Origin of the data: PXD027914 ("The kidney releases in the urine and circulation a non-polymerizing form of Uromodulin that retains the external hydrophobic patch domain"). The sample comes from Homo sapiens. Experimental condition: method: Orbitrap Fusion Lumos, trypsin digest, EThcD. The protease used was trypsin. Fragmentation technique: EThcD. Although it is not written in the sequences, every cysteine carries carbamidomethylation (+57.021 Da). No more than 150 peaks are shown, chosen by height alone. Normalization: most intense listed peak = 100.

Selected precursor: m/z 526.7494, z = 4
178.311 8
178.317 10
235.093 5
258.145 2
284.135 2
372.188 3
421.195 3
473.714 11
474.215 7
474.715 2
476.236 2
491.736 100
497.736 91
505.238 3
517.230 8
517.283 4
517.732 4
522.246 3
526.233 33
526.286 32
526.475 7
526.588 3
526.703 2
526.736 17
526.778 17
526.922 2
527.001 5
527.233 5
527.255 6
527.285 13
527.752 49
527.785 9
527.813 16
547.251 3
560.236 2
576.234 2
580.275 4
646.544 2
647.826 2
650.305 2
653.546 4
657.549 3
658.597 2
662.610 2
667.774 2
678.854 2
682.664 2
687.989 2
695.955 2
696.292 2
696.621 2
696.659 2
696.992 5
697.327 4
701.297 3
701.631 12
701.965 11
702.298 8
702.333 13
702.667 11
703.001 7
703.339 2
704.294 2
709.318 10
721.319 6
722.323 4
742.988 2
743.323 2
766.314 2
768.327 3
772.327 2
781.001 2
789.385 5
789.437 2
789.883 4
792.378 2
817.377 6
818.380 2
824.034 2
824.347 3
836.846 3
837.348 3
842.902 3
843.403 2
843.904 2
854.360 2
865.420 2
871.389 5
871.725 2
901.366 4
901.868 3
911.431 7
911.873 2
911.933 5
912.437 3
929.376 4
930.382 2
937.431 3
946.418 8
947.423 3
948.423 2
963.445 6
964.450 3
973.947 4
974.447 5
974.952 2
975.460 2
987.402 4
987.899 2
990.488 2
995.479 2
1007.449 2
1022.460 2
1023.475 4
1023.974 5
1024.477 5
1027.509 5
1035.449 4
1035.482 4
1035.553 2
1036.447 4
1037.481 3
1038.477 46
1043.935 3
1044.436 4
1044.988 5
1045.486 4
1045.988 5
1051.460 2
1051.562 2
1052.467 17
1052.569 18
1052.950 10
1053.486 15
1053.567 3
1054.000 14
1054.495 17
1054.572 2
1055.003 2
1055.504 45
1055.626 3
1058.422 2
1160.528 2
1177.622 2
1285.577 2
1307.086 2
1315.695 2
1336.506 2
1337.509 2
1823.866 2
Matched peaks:
- 911.431: z14^2
- 911.933: z14^2+i
- 974.447: c15^2+i
- 973.947: c15^2
- 929.376: c7
- 522.246: c4
- 842.902: z13^2
- 912.437: z14^2+2i
- 421.195: c3
- 1058.422: c8
- 843.403: z13^2+i
- 1337.509: c10+i
- 1336.506: c10
- 974.952: c15^2+2i
- 284.135: c2
- 1177.622: z9+H
- 930.382: c7+i
- 792.378: z12^2
- 843.904: z13^2+2i
- 766.314: c6
- 975.460: c15^2+3i
Sequence: EHHTDEYEYDELIVRR
Match probability: 90%
Alternatives: n/a
PTMs: none
Elemental formula: C91H134N26O32
Intensity explained: 6%
Bond coverage: 8 of 15
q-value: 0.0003
Protein: Protein-glutamine gamma-glutamyltransferase K (TGM1, P22735)
Protein positions: 128-143
Protein's organism: Homo sapiens
Observed mass: 2102.968 Da